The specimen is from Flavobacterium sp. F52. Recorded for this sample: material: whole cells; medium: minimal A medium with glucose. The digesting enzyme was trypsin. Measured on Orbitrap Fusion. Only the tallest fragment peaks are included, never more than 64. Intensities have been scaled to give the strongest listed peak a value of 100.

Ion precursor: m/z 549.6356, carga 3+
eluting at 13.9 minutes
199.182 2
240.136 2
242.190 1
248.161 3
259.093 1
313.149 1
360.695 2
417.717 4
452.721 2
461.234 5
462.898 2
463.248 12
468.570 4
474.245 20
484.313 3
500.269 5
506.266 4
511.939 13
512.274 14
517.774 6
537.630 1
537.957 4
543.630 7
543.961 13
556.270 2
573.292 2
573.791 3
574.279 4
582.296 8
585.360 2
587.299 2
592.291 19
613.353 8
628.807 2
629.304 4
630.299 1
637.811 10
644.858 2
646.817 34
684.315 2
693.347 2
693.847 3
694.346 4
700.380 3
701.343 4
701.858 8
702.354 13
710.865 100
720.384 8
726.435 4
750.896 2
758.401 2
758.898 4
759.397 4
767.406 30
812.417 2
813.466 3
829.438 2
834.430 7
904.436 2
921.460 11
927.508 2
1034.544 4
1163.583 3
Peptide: LLKEELSNKESQTK (prob. 99%)
Modified residues: none
Chemical formula: C70H123N19O26
Matched intensity: 89%
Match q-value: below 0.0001
Source protein: ATP synthase subunit b (atpF, A0ABY0LBT2)
Position in protein: 141-154
Measured neutral mass: 1645.885 Da
Order not fixed by the main ion series: S11-Q12
Explained peaks: 199.182 [a2] | 248.161 [y2] | 259.093 [int(EE)] | 360.695 [y6++] | 417.717 [y7++] | 452.721 [y8-NH3++] | 461.234 [y8++] | 463.248 [y4] | 474.245 [y12+++] | 484.313 [b4] | 500.269 [int(LKEE)] | 511.939 [y13+++] | 512.274 [y13+++ isotope] | 517.774 [y9++] | 543.630 [prec-H2O+++] | 543.961 [prec-NH3+++] | 573.292 [y10-H2O++] | 573.791 [y10-H2O++ isotope] | 574.279 [y5-H2O] | 582.296 [y10++] | 585.360 [a5] | 592.291 [y5] | 613.353 [b5] | 637.811 [y11-H2O++] | 646.817 [y11++] | 700.380 [b12++] | 701.858 [y12-H2O++] | 702.354 [y12-NH3++] | 710.865 [y12++] | 720.384 [y6] | 726.435 [b6] | 750.896 [b13++] | 758.401 [y13-H2O++] | 758.898 [y13-NH3++] | 759.397 [y13-NH3++ isotope] | 767.406 [y13++] | 813.466 [b7] | 834.430 [y7] | 904.436 [y8-NH3] | 921.460 [y8] | 927.508 [b8] | 1034.544 [y9] | 1163.583 [y10]